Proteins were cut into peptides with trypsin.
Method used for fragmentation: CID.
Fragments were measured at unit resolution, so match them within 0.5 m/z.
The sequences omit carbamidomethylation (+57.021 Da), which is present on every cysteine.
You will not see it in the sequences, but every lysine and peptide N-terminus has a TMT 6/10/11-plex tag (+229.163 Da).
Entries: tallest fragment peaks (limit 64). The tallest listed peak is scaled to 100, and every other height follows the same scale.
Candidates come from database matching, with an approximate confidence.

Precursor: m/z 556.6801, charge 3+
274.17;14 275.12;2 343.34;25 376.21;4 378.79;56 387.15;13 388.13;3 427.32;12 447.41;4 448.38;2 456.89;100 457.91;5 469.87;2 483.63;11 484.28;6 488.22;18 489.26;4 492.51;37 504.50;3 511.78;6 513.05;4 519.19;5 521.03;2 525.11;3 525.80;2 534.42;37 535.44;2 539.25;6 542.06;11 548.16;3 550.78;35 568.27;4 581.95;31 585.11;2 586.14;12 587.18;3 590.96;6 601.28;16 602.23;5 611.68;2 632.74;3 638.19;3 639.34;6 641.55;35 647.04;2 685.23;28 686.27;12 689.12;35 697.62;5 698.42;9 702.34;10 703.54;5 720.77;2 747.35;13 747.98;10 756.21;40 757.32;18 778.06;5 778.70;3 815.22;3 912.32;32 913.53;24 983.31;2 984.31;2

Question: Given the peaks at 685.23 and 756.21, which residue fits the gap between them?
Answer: Subtraction gives 70.98, which matches the residue mass of alanine (A) (71.04).

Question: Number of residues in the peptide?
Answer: 14 residues in total.

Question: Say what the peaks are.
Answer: 274.17 [y2], 343.34 [b5(2+)], 378.79 [b6(2+)], 387.15 [y3], 427.32 [b7(2+)], 456.89 [y8(2+)], 488.22 [y4], 489.26 [y4+i], 492.51 [y9(2+)], 534.42 [b9(2+)], 542.06 [y10(2+)], 550.78 [prec-H2O(3+)], 581.95 [b10-H2O(2+)], 586.14 [b4], 587.18 [b4+i], 601.28 [y5], 602.23 [y5+i], 641.55 [b11(2+)], 685.23 [b5], 686.27 [b5+i], 689.12 [b12-H2O(2+)], 698.42 [b12(2+)], 702.34 [y6], 747.35 [b13(2+)], 756.21 [b6], 757.32 [b6+i], 912.32 [y8]

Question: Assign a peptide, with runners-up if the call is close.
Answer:
#1 ADVAVAPLTITLVR [high]

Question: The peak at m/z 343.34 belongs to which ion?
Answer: For m/z 343.34, the assignment is b5(2+): the first 5 residues (ADVAV), charge 2+.

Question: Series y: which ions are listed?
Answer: y2, y3, y4, y5, y6, y8, y9 and y10.

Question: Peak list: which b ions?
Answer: b4, b5, b6, b7, b9, b11, b12 and b13.

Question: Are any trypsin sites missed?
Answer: The peptide contains none.